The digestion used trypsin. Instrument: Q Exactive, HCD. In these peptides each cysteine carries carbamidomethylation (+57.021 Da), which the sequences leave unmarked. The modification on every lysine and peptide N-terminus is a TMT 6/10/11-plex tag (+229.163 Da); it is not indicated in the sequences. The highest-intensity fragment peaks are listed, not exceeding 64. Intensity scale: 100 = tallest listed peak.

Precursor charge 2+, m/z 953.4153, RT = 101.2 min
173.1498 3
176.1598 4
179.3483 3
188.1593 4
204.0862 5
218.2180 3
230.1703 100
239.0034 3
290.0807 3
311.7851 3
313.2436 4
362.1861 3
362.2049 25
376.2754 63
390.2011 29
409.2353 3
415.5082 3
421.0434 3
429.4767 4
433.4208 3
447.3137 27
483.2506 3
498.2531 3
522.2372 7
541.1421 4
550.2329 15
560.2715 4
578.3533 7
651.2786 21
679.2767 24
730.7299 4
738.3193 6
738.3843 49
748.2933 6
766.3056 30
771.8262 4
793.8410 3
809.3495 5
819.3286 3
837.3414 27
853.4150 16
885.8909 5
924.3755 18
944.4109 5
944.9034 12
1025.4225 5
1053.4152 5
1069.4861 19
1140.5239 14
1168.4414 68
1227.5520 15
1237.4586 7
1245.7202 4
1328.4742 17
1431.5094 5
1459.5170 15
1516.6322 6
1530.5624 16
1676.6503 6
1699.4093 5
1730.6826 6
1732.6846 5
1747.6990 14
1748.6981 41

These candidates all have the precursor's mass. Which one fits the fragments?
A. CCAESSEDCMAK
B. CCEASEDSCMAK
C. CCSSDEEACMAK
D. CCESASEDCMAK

Candidate D. Totals of matched b and y ions: 16 for A, 15 for B, 11 for C and 20 for D.

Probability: 0.99
Peak assignments:
- 230.1703: intact tag
- 290.0807: internal CE
- 362.2049: a1
- 376.2754: y1
- 390.2011: b1
- 447.3137: y2
- 522.2372: a2
- 550.2329: b2
- 578.3533: y3
- 651.2786: a3
- 679.2767: b3
- 738.3843: y4
- 748.2933: b4-H2O
- 766.3056: b4
- 809.3495: a5
- 819.3286: b5-H2O
- 837.3414: b5
- 853.4150: y5
- 924.3755: b6
- 944.4109: precursor-H2O 2+
- 944.9034: precursor-NH3 2+
- 1025.4225: a7
- 1053.4152: b7
- 1069.4861: y7
- 1140.5239: y8
- 1168.4414: b8
- 1227.5520: y9
- 1328.4742: b9
- 1459.5170: b10
- 1516.6322: y11
- 1530.5624: b11